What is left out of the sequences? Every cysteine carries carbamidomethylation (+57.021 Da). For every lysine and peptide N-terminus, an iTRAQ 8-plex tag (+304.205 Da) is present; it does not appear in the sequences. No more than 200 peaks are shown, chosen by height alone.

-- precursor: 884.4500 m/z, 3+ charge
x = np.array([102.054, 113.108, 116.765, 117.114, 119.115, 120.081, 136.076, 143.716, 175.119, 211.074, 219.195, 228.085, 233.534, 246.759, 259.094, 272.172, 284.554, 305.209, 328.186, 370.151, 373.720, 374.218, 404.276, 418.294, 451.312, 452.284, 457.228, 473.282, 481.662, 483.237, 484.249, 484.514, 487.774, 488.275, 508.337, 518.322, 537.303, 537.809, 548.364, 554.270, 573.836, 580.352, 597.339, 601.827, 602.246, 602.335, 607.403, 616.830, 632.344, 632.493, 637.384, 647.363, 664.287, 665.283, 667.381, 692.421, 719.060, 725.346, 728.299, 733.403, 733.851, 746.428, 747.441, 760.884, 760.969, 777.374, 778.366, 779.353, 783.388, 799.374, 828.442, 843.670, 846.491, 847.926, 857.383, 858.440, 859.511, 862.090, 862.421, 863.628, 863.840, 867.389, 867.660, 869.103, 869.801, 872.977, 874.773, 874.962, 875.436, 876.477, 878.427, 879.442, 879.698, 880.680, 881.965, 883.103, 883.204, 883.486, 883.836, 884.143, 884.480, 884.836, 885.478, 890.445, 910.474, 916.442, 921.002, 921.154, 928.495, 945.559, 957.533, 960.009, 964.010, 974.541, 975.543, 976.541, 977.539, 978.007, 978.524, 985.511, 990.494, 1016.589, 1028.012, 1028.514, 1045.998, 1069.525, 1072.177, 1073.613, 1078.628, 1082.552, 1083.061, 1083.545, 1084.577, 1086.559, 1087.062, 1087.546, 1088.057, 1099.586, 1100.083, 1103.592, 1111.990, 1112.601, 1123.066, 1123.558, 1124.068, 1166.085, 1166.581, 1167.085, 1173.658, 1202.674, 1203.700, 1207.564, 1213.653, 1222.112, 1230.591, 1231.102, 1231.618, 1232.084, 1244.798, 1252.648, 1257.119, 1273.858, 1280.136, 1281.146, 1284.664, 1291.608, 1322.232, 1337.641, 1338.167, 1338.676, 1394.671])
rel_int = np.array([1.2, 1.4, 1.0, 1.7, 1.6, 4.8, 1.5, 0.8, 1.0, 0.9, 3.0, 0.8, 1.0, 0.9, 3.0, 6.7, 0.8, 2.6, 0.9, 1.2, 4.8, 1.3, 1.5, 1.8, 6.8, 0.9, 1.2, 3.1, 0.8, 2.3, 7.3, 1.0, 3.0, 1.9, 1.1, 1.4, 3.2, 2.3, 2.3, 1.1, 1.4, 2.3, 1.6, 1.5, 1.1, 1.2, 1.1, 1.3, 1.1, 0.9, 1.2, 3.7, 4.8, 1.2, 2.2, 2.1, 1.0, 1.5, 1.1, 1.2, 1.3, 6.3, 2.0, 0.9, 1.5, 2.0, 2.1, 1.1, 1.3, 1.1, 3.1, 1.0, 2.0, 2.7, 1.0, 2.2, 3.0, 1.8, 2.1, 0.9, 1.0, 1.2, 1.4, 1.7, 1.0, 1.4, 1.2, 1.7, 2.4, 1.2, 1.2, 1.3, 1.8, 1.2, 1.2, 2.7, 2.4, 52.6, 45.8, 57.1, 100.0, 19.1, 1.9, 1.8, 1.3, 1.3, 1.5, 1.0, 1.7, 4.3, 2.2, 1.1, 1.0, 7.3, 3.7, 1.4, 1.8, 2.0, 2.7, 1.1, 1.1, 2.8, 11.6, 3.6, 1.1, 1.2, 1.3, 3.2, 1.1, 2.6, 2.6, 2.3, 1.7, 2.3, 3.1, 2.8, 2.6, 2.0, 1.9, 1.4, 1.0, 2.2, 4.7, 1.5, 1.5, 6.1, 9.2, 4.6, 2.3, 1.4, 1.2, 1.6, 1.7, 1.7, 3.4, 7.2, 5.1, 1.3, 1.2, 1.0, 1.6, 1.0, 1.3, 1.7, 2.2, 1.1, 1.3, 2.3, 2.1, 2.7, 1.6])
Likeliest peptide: DIAELVASM(ox)TDVEVNFIPN(deam)PR
Certainty: highly likely
Mods: oxidation on M9 and deamidation on N19
Theoretical neutral mass: 2650.3467 Da
Precursor mass error: -7.0 ppm
Intensity explained: 6%
Source protein: NAD-dependent epimerase/dehydratase domain-containing protein (PTTT1_LOCUS6303, A0A8J9S0J9)
Location: 252-272
Measured neutral mass: 2650.328 Da
Order taken from the database: D1-E4, S8-V12, N15-F16, P18-N19
Matched peaks:
- y1, 175.119
- y2, 272.172
- y4, 484.249
- y5, 597.339
- y7, 858.440
- y8, 957.533
- y9, 1086.559
- b4, 733.403
- b5, 846.491
- b6, 945.559
- b7, 1016.589
- y9-NH3, 1069.525
- imm. E, 102.054
- reporter, 113.108
- reporter, 117.114
- reporter, 119.115

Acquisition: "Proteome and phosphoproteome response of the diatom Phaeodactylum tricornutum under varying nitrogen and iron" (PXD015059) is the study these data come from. Organism: Phaeodactylum tricornutum. Proteolysis was carried out with trypsin. The measurements were made on LTQ Orbitrap Velos.